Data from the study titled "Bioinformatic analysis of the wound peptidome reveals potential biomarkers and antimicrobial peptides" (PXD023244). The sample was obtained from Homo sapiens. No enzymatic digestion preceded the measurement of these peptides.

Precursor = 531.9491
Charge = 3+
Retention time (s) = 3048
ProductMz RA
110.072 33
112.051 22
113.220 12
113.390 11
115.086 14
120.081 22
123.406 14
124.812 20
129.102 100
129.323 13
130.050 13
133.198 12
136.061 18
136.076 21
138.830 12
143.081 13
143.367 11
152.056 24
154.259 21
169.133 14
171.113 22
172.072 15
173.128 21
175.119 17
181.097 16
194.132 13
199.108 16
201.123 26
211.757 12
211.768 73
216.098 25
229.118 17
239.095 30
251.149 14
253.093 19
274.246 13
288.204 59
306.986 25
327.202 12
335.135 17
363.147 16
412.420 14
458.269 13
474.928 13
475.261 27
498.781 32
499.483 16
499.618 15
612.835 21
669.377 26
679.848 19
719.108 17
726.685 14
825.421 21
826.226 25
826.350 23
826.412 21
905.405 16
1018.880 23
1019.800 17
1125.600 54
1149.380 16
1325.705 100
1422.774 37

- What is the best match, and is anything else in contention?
  GNPTVEVDLHTAKGR, probability 0.99

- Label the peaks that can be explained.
  175.119 = y1, 669.377 = y6, 498.781 = y9²⁺, 1125.600 = y10, 612.835 = y11²⁺, 1325.705 = y12, 1422.774 = y13, 474.928 = y13³⁺, 172.072 = b2, 110.072 = immonium H